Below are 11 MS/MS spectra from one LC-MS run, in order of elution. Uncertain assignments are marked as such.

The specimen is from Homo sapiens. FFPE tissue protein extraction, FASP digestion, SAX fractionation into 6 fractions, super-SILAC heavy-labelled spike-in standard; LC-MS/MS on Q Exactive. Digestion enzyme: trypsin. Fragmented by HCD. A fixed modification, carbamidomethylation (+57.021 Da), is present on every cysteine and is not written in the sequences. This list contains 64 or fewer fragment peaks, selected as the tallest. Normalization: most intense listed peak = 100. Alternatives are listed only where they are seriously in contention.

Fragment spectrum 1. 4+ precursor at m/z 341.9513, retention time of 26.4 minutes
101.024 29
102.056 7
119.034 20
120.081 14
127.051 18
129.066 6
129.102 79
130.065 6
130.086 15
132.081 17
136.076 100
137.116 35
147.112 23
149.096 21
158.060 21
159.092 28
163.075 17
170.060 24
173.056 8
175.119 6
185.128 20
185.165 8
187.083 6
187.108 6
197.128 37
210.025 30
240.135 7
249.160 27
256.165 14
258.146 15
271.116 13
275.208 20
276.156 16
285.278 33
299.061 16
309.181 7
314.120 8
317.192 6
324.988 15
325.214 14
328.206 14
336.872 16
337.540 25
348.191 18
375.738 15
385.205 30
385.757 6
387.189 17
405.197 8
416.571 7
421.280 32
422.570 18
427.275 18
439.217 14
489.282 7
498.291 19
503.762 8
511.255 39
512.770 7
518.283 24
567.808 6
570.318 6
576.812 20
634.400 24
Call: VLKEYKDVDKK
Est. probability: 0.99
Other contenders: n/a
Bond coverage: 5 of 10
Measured neutral mass: 1363.776 Da
Annotation: 102.056 [imm. E]; 129.102 [y1-H2O]; 130.086 [y1-NH3]; 136.076 [imm. Y]; 147.112 [y1]; 185.165 [a2]; 187.108 [y3-NH3++]; 275.208 [y2]; 422.570 [y10+++]; 503.762 [y8-H2O++]; 512.770 [y8++]; 567.808 [y9-H2O++]; 576.812 [y9++]

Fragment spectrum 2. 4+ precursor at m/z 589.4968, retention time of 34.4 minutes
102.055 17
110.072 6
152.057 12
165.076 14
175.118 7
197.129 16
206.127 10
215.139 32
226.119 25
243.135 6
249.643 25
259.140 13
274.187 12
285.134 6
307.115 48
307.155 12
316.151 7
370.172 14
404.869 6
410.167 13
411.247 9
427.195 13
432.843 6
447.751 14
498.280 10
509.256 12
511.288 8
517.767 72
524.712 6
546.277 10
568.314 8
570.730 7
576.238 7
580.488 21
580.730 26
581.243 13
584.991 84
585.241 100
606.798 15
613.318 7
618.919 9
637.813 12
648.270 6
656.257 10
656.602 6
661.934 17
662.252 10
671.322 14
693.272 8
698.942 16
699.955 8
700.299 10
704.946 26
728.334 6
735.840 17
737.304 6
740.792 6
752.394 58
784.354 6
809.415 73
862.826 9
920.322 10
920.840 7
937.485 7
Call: ELEECQRN[Deamidated]HEGDEDDSHVR
Est. probability: 0.60
Other contenders: ELEECQ[Deamidated]RNHEGDEDDSHVR (prob. 0.30); ELEECQRNHEGDEDDSHVR with an M+1 precursor (prob. 0.05)
Measured neutral mass: 2353.958 Da
Annotation for the first candidate: 102.055 [a1]; 110.072 [imm. H]; 175.118 [y1]; 206.127 [y3++]; 215.139 [a2]; 243.135 [b2]; 249.643 [y4++]; 274.187 [y2]; 307.155 [y5++]; 411.247 [y3]; 498.280 [y4]; 570.730 [y10-H2O++]; 584.991 [parent-H2O++++]; 585.241 [parent-NH3++++]; 618.919 [y15+++]; 648.270 [y11++]; 661.934 [y16+++]; 704.946 [y17+++]; 728.334 [y6]; 740.792 [b12-H2O++]; 862.826 [b14-H2O++]; 920.840 [b15-NH3++]

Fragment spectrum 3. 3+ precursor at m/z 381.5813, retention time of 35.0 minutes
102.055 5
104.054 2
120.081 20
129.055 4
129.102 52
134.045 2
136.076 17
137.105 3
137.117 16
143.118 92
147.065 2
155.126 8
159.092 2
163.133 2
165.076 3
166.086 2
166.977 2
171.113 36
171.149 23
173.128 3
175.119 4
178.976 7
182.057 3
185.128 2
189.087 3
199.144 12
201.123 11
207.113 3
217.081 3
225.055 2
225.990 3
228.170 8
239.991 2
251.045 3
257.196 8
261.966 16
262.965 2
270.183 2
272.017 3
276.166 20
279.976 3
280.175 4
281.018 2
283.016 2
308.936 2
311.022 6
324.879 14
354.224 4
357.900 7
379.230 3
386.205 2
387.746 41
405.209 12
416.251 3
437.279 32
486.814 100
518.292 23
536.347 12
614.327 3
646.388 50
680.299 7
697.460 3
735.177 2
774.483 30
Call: AVVVKKIETR
Est. probability: 0.99
Other contenders: n/a
Bond coverage: 9 of 9
Measured neutral mass: 1141.722 Da
Annotation: 102.055 [imm. E]; 143.118 [a2]; 171.113 [b2]; 171.149 [int VV-CO]; 175.119 [y1]; 199.144 [int VV]; 228.170 [int VK]; 257.196 [int KK]; 270.183 [b3]; 276.166 [y2]; 324.879 [y8+++]; 357.900 [y9+++]; 379.230 [y6-NH3++]; 387.746 [y6++]; 405.209 [y3]; 437.279 [y7++]; 486.814 [y8++]; 518.292 [y4]; 536.347 [y9++]; 646.388 [y5]; 774.483 [y6]

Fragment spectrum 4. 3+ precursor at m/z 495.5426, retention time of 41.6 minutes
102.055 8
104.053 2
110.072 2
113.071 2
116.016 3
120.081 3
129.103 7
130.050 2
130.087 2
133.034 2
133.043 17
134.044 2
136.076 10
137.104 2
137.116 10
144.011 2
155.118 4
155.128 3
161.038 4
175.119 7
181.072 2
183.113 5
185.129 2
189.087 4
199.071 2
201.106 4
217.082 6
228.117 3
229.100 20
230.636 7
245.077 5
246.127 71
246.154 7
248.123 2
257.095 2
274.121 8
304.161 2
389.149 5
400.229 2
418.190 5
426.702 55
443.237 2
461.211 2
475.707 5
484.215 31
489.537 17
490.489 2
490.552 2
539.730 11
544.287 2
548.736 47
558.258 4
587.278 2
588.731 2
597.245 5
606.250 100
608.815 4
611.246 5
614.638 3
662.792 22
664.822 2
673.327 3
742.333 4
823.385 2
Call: CLDEN[Deamidated]NYDRER
Est. probability: 0.95
Other contenders: n/a
Bond coverage: 8 of 10
Measured neutral mass: 1483.606 Da
Annotation: 102.055 [imm. E]; 133.043 [a1]; 134.044 [a1 13C]; 136.076 [imm. Y]; 175.119 [y1]; 217.082 [int DE-CO]; 230.636 [y3++]; 245.077 [int DE]; 246.127 [a2]; 274.121 [b2]; 304.161 [y2]; 389.149 [b3]; 418.190 [y6-NH3++]; 426.702 [y6++]; 443.237 [y3-NH3]; 475.707 [y7-NH3++]; 484.215 [y7++]; 489.537 [parent-H2O+++]; 539.730 [y8-H2O++]; 548.736 [y8++]; 558.258 [y4-NH3]; 597.245 [y9-H2O++]; 606.250 [y9++]; 662.792 [y10++]

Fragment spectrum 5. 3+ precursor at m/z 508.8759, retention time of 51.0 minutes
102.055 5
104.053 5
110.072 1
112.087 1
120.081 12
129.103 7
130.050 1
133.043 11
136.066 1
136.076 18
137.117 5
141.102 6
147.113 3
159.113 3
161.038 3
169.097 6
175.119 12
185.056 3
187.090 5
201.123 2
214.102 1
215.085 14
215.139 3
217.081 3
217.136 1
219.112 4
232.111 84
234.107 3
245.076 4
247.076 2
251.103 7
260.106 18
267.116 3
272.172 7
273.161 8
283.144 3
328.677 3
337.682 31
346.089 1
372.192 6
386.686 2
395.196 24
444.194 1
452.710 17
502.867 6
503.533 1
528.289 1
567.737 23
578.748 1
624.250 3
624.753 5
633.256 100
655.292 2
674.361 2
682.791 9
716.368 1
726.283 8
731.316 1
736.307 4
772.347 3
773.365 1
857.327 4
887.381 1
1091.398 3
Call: CVMDDDN[Deamidated]EVRDR
Est. probability: 0.99
Other contenders: n/a
Bond coverage: 8 of 11
Measured neutral mass: 1523.606 Da
Annotation: 102.055 [imm. E]; 104.053 [imm. M]; 112.087 [imm. R-NH3]; 133.043 [a1]; 175.119 [y1]; 217.081 [int N[Deamidated]E-CO]; 232.111 [a2]; 245.076 [int N[Deamidated]E]; 247.076 [int MD]; 260.106 [b2]; 273.161 [y4++]; 328.677 [y5-H2O++]; 337.682 [y5++]; 346.089 [int DDD]; 386.686 [y6-NH3++]; 395.196 [y6++]; 444.194 [y7-NH3++]; 452.710 [y7++]; 502.867 [parent-H2O+++]; 528.289 [y4-NH3]; 567.737 [y9++]; 624.250 [y10-H2O++]; 633.256 [y10++]; 674.361 [y5]; 682.791 [y11++]; 887.381 [y7-NH3]

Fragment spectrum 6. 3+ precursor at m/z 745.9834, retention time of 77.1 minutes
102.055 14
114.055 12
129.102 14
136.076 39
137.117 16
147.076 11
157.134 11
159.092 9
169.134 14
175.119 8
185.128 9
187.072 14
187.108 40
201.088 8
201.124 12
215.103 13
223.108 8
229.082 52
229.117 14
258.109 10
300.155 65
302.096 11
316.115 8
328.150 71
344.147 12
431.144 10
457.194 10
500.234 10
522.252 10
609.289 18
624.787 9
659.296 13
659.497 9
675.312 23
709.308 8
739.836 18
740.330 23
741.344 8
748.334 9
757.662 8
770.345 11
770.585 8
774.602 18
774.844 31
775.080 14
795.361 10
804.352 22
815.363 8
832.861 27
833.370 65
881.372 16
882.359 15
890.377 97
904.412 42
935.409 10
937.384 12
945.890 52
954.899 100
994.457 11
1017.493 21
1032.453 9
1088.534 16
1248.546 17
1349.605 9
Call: [Acetyl]-ADVEDGEETCALASHSGSSGSK
Est. probability: 0.99
Other contenders: n/a
Bond coverage: 15 of 21
Measured neutral mass: 2234.928 Da
Annotation: 102.055 [imm. E]; 114.055 [b1]; 129.102 [y1-H2O]; 157.134 [int AL-CO]; 185.128 [int AL]; 187.072 [int GE]; 187.108 [int DV-CO]; 201.088 [a2]; 201.124 [int VE-CO]; 215.103 [int DV]; 229.082 [b2]; 229.117 [int VE]; 300.155 [a3]; 302.096 [int EDG]; 316.115 [int GEE]; 328.150 [b3]; 344.147 [int DVE]; 431.144 [int EDGE]; 457.194 [b4]; 522.252 [y6]; 609.289 [y7]; 624.787 [y13++]; 675.312 [y14++]; 739.836 [y15++]; 804.352 [y16++]; 815.363 [y9-H2O]; 832.861 [y17++]; 833.370 [y9]; 881.372 [y18-H2O++]; 890.377 [y18++]; 904.412 [y10]; 945.890 [y19-H2O++]; 954.899 [y19++]; 1017.493 [y11]; 1088.534 [y12]; 1349.605 [y14]

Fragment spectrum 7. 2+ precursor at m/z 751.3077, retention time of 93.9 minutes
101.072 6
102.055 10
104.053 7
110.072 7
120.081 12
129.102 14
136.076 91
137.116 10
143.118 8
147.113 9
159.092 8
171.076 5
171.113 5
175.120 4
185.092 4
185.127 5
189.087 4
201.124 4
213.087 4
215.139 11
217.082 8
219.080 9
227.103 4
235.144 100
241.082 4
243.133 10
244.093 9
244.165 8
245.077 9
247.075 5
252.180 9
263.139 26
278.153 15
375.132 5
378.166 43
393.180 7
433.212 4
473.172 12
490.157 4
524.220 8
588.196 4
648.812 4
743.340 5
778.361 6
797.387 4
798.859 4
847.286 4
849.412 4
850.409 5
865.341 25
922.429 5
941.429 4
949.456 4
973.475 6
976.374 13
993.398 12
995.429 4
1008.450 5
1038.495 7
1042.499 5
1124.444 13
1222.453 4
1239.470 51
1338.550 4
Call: YVN[Deamidated]MQDPEMDMK
Est. probability: 0.99
Other contenders: n/a
Bond coverage: 8 of 11
Measured neutral mass: 1500.601 Da
Annotation: 101.072 [imm. Q]; 102.055 [imm. E]; 104.053 [imm. M]; 129.102 [y1-H2O]; 136.076 [imm. Y]; 147.113 [y1]; 185.092 [int DP-CO]; 213.087 [int DP]; 219.080 [int N[Deamidated]M-CO]; 227.103 [int PE]; 235.144 [a2]; 244.093 [int QD]; 247.075 [int N[Deamidated]M]; 263.139 [b2]; 278.153 [y2]; 375.132 [int N[Deamidated]MQ]; 378.166 [b3]; 393.180 [y3]; 473.172 [int DPEM]; 490.157 [int N[Deamidated]MQD]; 524.220 [y4]; 865.341 [y7]; 976.374 [y8-NH3]; 993.398 [y8]; 1124.444 [y9]; 1222.453 [y10-NH3]; 1239.470 [y10]

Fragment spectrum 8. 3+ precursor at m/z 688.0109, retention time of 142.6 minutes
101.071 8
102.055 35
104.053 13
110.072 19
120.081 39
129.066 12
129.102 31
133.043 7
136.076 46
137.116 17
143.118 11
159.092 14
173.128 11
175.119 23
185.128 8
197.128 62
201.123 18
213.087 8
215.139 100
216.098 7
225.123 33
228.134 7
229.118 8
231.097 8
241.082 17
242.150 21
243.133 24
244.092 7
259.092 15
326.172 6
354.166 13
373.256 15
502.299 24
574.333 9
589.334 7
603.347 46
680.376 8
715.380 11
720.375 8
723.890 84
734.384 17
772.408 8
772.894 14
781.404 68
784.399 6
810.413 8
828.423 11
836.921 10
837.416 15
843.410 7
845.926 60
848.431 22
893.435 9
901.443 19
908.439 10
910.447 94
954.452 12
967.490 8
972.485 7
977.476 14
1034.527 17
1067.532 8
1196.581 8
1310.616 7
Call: EIEEN[Deamidated]SRLLENMTEVVR
Est. probability: 0.99
Other contenders: n/a
Bond coverage: 12 of 16
Measured neutral mass: 2061.011 Da
Annotation: 102.055 [a1]; 104.053 [imm. M]; 175.119 [y1]; 201.123 [int EV-CO]; 213.087 [int TE-H2O]; 215.139 [a2]; 216.098 [int EN-CO]; 225.123 [b2-H2O]; 229.118 [int EV]; 231.097 [int TE]; 241.082 [int EE-H2O]; 243.133 [b2]; 244.092 [int EN]; 259.092 [int EE]; 354.166 [b3-H2O]; 373.256 [y3]; 502.299 [y4]; 603.347 [y5]; 680.376 [y11++]; 715.380 [y12-NH3++]; 723.890 [y12++]; 734.384 [y6]; 772.894 [y13-NH3++]; 781.404 [y13++]; 836.921 [y14-H2O++]; 837.416 [y14-NH3++]; 845.926 [y14++]; 848.431 [y7]; 901.443 [y15-H2O++]; 910.447 [y15++]; 954.452 [b8-H2O]; 977.476 [y8]; 1067.532 [b9-H2O]; 1196.581 [b10-H2O]; 1310.616 [b11-H2O]

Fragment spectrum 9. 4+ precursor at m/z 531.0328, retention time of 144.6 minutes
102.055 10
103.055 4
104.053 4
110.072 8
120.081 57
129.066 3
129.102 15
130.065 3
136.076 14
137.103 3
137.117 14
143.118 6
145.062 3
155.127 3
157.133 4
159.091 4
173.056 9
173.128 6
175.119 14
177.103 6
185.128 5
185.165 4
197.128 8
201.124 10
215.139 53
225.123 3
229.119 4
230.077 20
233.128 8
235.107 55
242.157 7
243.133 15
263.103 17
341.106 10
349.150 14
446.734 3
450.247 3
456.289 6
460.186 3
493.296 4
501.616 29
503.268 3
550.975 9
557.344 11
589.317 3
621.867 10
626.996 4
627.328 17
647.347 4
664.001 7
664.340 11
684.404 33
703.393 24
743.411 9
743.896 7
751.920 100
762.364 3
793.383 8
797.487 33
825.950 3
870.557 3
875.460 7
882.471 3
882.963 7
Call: LEN[Deamidated]GGFPYEKDLIEAIRR
Est. probability: 0.95
Other contenders: n/a
Bond coverage: 9 of 17
Measured neutral mass: 2120.102 Da
Annotation: 102.055 [imm. E]; 120.081 [imm. F]; 136.076 [imm. Y]; 145.062 [int N[Deamidated]G-CO]; 157.133 [int AI-CO]; 173.056 [int N[Deamidated]G]; 175.119 [y1]; 185.128 [int AI]; 201.124 [int DL-CO]; 215.139 [a2]; 225.123 [b2-H2O]; 229.119 [int DL]; 230.077 [int N[Deamidated]GG]; 243.133 [b2]; 493.296 [y8++]; 501.616 [y12+++]; 557.344 [y9++]; 621.867 [y10++]; 626.996 [y16+++]; 703.393 [y11++]; 743.411 [y12-NH3++]; 751.920 [y12++]; 870.557 [y7]; 882.471 [y15++]

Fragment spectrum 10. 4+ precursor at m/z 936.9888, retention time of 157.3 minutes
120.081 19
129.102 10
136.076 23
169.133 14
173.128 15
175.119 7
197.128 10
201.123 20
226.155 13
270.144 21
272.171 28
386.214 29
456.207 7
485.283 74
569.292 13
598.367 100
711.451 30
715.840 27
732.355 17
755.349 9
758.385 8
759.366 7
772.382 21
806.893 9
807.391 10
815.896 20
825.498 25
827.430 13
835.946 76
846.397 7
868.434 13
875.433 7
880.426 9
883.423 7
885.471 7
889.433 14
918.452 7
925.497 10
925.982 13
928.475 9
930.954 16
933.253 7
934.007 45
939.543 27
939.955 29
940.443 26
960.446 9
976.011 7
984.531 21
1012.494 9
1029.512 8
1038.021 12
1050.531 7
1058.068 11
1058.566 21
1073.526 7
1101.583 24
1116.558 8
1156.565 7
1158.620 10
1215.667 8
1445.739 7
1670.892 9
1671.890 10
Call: LSSLGCHLKDFGDLSFTPVPKDDLYNNLIVNPR
Est. probability: 0.99
Other contenders: n/a
Bond coverage: 18 of 32
Measured neutral mass: 3743.926 Da
Annotation: 120.081 [imm. F]; 136.076 [imm. Y]; 169.133 [int PV-CO]; 173.128 [a2]; 175.119 [y1]; 197.128 [int PV]; 201.123 [b2]; 226.155 [int PK]; 270.144 [b3-H2O]; 272.171 [y2]; 386.214 [y3]; 456.207 [int PKDD]; 485.283 [y4]; 569.292 [int PKDDL]; 598.367 [y5]; 711.451 [y6]; 715.840 [b13++]; 732.355 [int PKDDLY]; 755.349 [b7]; 772.382 [b14++]; 806.893 [b15-H2O++]; 807.391 [b15-NH3++]; 815.896 [b15++]; 825.498 [y7]; 827.430 [y14-NH3++]; 835.946 [y14++]; 868.434 [b8]; 880.426 [b16-H2O++]; 889.433 [b16++]; 925.497 [y16-NH3++]; 930.954 [b17-H2O++]; 934.007 [y16++]; 939.543 [y8]; 939.955 [b17++]; 976.011 [y17-NH3++]; 984.531 [y17++]; 1029.512 [b19-NH3++]; 1038.021 [b19++]; 1058.068 [y18++]; 1058.566 [y18++ 13C]; 1101.583 [y19++]; 1445.739 [y12]; 1670.892 [y14]; 1671.890 [y14 13C]

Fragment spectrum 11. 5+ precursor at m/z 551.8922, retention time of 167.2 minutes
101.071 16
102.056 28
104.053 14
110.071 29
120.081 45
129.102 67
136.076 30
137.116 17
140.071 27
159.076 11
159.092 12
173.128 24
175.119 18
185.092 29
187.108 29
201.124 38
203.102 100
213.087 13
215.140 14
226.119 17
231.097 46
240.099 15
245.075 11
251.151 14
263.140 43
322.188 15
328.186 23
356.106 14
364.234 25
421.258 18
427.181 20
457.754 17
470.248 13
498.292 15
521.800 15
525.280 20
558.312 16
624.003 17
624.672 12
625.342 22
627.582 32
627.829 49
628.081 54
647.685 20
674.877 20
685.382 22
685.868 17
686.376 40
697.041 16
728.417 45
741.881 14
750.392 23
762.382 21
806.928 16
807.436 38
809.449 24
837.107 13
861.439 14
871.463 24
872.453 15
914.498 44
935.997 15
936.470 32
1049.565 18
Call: TEQEDVLAKELEDVNKWGLHVFR
Est. probability: 0.99
Other contenders: n/a
Bond coverage: 15 of 22
Measured neutral mass: 2754.425 Da
Annotation: 101.071 [imm. Q]; 102.056 [imm. E]; 110.071 [imm. H]; 120.081 [imm. F]; 159.092 [imm. W]; 175.119 [y1]; 203.102 [a2]; 213.087 [b2-H2O]; 231.097 [b2]; 322.188 [y2]; 328.186 [int DVL]; 421.258 [y3]; 457.754 [y7++]; 521.800 [y8++]; 558.312 [y4]; 624.003 [y15+++]; 647.685 [y16+++]; 685.382 [y17+++]; 685.868 [y11++]; 728.417 [y6]; 741.881 [y12-NH3++]; 750.392 [y12++]; 806.928 [y13++]; 871.463 [y14++]; 914.498 [y7]